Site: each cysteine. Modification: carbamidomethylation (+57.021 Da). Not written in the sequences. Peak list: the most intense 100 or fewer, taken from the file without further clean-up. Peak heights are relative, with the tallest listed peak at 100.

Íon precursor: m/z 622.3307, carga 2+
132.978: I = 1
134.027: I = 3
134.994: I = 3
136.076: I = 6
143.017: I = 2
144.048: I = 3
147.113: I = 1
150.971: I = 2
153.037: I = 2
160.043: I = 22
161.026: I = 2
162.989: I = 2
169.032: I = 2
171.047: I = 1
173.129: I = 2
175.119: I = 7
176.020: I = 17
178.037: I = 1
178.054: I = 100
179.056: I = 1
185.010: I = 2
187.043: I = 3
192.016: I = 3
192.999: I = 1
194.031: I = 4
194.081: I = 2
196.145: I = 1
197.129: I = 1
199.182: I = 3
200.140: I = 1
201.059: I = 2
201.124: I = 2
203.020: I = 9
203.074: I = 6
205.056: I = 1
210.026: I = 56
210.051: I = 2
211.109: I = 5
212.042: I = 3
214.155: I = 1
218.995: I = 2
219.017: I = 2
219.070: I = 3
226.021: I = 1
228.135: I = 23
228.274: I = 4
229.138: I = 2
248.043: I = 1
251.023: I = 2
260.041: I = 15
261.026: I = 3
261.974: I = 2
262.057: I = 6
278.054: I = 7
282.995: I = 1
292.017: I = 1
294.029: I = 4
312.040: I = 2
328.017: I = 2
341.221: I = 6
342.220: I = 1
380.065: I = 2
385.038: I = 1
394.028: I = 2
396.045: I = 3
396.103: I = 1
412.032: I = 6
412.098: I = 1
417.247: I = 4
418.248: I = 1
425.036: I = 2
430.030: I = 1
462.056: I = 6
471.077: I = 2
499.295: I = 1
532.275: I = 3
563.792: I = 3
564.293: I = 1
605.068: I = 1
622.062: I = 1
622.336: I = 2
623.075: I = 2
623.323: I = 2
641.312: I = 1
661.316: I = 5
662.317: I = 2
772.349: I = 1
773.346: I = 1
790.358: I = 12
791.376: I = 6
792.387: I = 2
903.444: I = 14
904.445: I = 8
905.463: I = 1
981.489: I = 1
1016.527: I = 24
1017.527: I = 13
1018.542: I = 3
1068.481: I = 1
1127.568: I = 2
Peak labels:
175.119 y1 +R
417.247 y3 +LE
532.275 y4 +D
661.316 y5 +E
790.358 y6 +E
903.444 y7 +I
1016.527 y8 +L
228.135 b2 +VQ
341.221 b3 +L
772.349 y6-18
1127.568 y9-17
563.792 y9-18^2+
211.109 b2-17
200.140 a2
622.336 precursor^2+
229.138 b2 isotope
418.248 y3 isotope
564.293 y9-18^2+ isotope
662.317 y5 isotope
904.445 y7 isotope
1017.527 y8 isotope
Call: VQLIEEDLER 99%
Elemental formula: C53H90N14O20
Monoisotopic mass: 1242.6456 Da
Mass error: +1.0 ppm
Explained intensity: 26%
Cleavages seen: 7 of 9
Observed mass: 1242.647 Da
Residues whose order the peaks leave open: V1-Q2, L8-E9

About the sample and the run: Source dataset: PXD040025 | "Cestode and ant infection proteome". In terms of species, the sample is from Temnothorax nylanderi. Proteolysis was carried out with trypsin. Instrument used: Q Exactive HF. Fragmentation used: HCD.